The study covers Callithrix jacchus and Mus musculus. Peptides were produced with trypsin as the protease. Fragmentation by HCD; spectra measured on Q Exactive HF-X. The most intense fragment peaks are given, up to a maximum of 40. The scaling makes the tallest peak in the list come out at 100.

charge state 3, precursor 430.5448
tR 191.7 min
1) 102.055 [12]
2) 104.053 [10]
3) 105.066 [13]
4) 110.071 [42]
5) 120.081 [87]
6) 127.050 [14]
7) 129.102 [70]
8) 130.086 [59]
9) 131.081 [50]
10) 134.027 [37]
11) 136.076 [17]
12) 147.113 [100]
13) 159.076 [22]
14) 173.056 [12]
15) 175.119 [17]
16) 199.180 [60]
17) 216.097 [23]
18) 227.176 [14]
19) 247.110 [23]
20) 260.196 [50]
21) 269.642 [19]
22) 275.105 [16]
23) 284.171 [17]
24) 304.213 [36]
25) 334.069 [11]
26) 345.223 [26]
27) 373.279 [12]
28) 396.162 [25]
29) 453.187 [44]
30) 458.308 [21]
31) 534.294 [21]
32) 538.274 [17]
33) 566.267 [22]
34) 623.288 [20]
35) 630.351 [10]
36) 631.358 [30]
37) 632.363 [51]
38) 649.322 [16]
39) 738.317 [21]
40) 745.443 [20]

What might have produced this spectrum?
EFHGLGDC[Carboxymethyl]IIK (confident)

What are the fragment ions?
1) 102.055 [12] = a1+
2) 104.053 [10] = ?
3) 105.066 [13] = ?
4) 110.071 [42] = imm. H
5) 120.081 [87] = imm. F
6) 127.050 [14] = ?
7) 129.102 [70] = y1-H2O+
8) 130.086 [59] = y1-NH3+
9) 131.081 [50] = ?
10) 134.027 [37] = ?
11) 136.076 [17] = ?
12) 147.113 [100] = y1+
13) 159.076 [22] = ?
14) 173.056 [12] = GD internal
15) 175.119 [17] = ?
16) 199.180 [60] = II-CO internal
17) 216.097 [23] = ?
18) 227.176 [14] = II internal
19) 247.110 [23] = C[Carboxymethyl]I-CO internal
20) 260.196 [50] = y2+
21) 269.642 [19] = ?
22) 275.105 [16] = C[Carboxymethyl]I internal
23) 284.171 [17] = ?
24) 304.213 [36] = ?
25) 334.069 [11] = GDC[Carboxymethyl] internal
26) 345.223 [26] = ?
27) 373.279 [12] = y3+
28) 396.162 [25] = b3-H2O+
29) 453.187 [44] = b4-H2O+
30) 458.308 [21] = ?
31) 534.294 [21] = y4+
32) 538.274 [17] = ?
33) 566.267 [22] = b5-H2O+
34) 623.288 [20] = b6-H2O+
35) 630.351 [10] = ?
36) 631.358 [30] = ?
37) 632.363 [51] = ?
38) 649.322 [16] = y5+
39) 738.317 [21] = b7-H2O+
40) 745.443 [20] = ?

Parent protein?
ADP/ATP translocase (SLC25A4, A0A5K1TXJ1, Callithrix jacchus), residues 153 to 163.

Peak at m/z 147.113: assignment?
The peak at m/z 147.113 is assigned to y1+, which represents the last residue (K), charge 1+.

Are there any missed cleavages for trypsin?
There are none.

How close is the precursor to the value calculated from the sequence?
Using the theoretical m/z of 430.5447, one obtains an error of +0.3 ppm.